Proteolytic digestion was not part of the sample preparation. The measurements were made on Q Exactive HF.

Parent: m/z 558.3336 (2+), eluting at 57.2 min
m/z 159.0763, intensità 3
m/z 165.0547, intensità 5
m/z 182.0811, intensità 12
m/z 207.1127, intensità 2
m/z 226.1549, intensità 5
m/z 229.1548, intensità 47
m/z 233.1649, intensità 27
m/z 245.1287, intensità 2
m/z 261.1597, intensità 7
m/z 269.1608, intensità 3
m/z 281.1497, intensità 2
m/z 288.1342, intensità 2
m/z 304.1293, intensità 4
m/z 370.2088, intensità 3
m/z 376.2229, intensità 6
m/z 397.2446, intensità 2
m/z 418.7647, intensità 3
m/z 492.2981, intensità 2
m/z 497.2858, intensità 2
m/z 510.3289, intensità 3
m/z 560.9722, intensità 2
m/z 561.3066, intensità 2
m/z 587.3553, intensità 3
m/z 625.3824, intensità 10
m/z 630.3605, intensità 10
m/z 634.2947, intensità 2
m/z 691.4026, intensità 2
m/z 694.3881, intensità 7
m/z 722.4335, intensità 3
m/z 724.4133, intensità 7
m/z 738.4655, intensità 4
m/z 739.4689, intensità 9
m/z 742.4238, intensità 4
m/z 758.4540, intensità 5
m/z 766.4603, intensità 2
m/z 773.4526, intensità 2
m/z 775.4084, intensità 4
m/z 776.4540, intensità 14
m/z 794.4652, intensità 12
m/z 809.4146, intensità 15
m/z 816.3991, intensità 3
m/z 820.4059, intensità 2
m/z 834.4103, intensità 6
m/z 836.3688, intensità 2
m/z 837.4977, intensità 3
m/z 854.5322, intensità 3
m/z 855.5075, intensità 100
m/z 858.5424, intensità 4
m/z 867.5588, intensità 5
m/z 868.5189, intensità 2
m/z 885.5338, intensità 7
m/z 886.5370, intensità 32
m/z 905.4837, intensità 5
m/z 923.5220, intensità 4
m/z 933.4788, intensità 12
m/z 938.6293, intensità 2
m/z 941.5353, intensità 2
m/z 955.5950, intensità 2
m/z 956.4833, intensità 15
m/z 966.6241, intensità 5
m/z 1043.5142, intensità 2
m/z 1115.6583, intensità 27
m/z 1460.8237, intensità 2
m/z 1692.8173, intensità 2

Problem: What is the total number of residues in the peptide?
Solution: 9 amino acid residues.

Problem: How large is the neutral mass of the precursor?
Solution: Using (m/z − 1.00728) × 2, the mass is 1114.653 Da.

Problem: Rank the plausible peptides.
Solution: FIPKFITHL (99%)

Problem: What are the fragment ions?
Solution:
- a(2), 233.16
- b(2), 261.16
- y(2), 269.16
- y(3), 370.21
- internal-PKFIT, 587.36
- y(5), 630.36
- internal-PKFITH, 724.41
- y(6), 758.45
- y(7)-H2O, 837.50
- y(7), 855.51
- p, 1115.66
Likely also present: ASFDGRISVY [z=2] - b(2) 159.08, y(1) 182.08, y(2) 281.15, b(6) 634.29, y(6) 694.39, y(7) 809.41, b(8) 834.41, b(9) 933.48, y(8) 956.48, y(9) 1043.51